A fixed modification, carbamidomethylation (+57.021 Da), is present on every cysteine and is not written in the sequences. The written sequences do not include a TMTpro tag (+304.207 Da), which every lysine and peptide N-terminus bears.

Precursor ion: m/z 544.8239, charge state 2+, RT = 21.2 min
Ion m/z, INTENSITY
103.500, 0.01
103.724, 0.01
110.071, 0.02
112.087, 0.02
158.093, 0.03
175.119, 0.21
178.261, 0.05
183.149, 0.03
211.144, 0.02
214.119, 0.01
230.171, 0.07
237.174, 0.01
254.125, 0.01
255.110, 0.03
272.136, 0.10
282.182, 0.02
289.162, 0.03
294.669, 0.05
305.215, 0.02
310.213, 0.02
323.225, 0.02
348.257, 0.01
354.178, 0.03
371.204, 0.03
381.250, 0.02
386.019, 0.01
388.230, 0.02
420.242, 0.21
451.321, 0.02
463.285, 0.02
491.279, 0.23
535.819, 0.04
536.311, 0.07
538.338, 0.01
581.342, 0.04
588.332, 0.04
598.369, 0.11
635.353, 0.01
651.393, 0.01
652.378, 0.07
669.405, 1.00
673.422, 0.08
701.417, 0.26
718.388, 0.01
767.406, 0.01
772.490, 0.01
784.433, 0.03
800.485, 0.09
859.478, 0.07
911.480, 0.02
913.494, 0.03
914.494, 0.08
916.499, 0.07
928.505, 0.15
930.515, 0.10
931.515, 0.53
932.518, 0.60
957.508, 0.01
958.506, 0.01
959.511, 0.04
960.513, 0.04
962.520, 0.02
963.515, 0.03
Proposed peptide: DAPIVNR (prob. 99%)
PTMs: only the fixed ones
Theoretical neutral mass: 1087.6310 Da
Error: +2.0 ppm
Explained intensity: 56%
Bond coverage: 6 of 6
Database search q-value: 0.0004
Protein: Fibronectin (Fn1, P11276)
Species: Mus musculus
Precursor neutral mass: 1087.633 Da
Order taken from the database: none
Fragment matches: 112.087 is imm(R-17); 158.093 is y1-17; 175.119 is y1; 183.149 is int PI-28; 211.144 is int PI; 214.119 is int VN; 272.136 is y2-17; 282.182 is int API; 289.162 is y2; 305.215 is whole tag; 310.213 is int PIV; 371.204 is y3-17; 381.250 is int APIV; 388.230 is y3; 420.242 is b1; 463.285 is a2; 491.279 is b2; 535.819 is p-18^2+; 536.311 is p-17^2+; 581.342 is y5-17; 588.332 is b3; 598.369 is y5; 652.378 is y6-17; 669.405 is y6; 673.422 is a4; 701.417 is b4; 772.490 is a5; 800.485 is b5

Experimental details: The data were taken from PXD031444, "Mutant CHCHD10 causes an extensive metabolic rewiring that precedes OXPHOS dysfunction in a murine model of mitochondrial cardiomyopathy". The sample under study is from Mus musculus. Sample conditions: material: heart. The digesting enzyme was trypsin. Instrument: Orbitrap Fusion Lumos, HCD.